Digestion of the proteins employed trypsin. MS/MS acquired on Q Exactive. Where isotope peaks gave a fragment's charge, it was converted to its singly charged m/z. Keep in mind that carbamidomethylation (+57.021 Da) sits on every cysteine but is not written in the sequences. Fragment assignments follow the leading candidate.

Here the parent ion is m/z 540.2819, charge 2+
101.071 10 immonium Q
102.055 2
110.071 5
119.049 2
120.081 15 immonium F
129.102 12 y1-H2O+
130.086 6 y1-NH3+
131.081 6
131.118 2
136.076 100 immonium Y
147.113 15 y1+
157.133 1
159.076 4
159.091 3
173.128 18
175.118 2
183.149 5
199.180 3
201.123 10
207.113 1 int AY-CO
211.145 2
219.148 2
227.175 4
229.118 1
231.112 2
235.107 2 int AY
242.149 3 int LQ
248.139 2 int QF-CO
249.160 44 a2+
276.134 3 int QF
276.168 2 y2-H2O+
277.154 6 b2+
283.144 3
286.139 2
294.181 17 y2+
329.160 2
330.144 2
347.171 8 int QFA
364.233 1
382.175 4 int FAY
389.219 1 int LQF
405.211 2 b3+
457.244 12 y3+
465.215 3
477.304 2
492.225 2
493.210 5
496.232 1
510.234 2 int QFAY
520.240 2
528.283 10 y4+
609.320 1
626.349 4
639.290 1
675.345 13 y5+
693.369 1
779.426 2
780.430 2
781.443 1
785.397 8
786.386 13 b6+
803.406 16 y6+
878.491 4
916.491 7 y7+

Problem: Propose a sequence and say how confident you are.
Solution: YLQFAYFK (confident, 99%)

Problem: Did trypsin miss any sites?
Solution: No, none.

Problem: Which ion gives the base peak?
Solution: The peak at m/z 136.076 belongs to immonium Y, i.e. the immonium ion of tyrosine.